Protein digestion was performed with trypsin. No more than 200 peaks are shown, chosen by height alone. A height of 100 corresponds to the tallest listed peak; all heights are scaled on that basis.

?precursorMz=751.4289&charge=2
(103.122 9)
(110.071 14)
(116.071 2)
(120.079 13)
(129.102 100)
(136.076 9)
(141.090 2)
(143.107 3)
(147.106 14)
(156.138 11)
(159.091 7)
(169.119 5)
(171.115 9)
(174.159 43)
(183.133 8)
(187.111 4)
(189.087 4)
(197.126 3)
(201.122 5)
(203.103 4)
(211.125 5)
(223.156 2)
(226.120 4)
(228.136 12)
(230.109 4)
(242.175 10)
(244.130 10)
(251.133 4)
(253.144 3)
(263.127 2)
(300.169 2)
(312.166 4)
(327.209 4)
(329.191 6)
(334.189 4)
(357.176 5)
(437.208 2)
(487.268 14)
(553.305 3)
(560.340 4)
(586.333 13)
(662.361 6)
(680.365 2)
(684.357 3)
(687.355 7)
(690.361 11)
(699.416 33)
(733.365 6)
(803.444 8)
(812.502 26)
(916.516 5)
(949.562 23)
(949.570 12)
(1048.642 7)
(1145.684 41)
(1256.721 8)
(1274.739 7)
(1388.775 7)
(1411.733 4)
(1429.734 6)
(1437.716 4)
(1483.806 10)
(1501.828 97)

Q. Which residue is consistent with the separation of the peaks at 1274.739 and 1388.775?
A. The gap is 114.036, which matches asparagine (N), residue mass 114.043.

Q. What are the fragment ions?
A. immonium H 110.071, b2 228.136, y3-NH3 312.166, y3 329.191, PVH internal 334.189, b3 357.176, b4-NH3 437.208, y5 487.268, b5 553.305, y6 586.333, a6 662.361, b6 690.361, y7 699.416, b7 803.444, y8 812.502, b8 916.516, y9 949.562, y10 1048.642, y11 1145.684, y12-H2O 1256.721, y12 1274.739, y13 1388.775

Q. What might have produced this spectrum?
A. LNEPVHILVGTPGR
Confidence: very high

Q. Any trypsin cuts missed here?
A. No missed cleavages.

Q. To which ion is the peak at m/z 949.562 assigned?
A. The peak at m/z 949.562 comes from y9, that is, the last 9 residues (HILVGTPGR), charge 1+.

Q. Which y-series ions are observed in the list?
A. y3, y5, y6, y7, y8, y9, y10, y11, y12 and y13.

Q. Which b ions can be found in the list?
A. b2, b3, b5, b6, b7 and b8.